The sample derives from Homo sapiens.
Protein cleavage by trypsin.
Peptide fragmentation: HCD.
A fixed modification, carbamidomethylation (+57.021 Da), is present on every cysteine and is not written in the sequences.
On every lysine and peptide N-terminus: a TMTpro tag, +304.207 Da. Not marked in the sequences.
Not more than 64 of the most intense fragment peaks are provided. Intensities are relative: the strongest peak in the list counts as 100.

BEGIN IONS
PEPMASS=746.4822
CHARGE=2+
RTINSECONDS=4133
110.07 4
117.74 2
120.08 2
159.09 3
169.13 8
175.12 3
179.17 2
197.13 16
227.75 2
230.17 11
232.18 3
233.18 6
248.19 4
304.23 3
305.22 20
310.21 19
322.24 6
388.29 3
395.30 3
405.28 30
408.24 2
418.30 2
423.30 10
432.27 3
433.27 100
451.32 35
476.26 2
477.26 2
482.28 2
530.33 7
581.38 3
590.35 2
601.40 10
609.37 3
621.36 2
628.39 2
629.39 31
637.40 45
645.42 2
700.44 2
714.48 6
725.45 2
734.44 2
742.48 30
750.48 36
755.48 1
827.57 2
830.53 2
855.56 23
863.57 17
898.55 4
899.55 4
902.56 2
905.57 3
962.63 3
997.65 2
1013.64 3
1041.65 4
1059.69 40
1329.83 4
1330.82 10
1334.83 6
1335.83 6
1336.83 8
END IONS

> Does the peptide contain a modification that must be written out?
No modification to report.

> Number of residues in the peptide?
Residues: 7.

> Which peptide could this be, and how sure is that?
{"QPVILWK": "99%"}

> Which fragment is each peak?
451.32 -> y1 | 637.40 -> y2 | 750.48 -> y3 | 863.57 -> y4 | 962.63 -> y5 | 1059.69 -> y6 | 433.27 -> b1 | 530.33 -> b2 | 629.39 -> b3 | 742.48 -> b4 | 855.56 -> b5 | 1041.65 -> b6 | 725.45 -> b4-NH3 | 405.28 -> a1 | 601.40 -> a3 | 714.48 -> a4 | 827.57 -> a5 | 1013.64 -> a6 | 169.13 -> int(PV-CO) | 197.13 -> int(PV) | 310.21 -> int(PVI) | 423.30 -> int(PVIL) | 609.37 -> int(PVILW) | 159.09 -> W immonium | 305.22 -> whole tag

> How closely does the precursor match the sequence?
We calculate m/z 746.4808, so the error is +1.9 ppm.

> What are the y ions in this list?
y1, y2, y3, y4, y5 and y6.

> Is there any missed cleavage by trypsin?
Missed sites: 0.

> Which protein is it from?
General transcription factor 3C polypeptide 4 (GTF3C4, Q9UKN8), residues 358 to 364.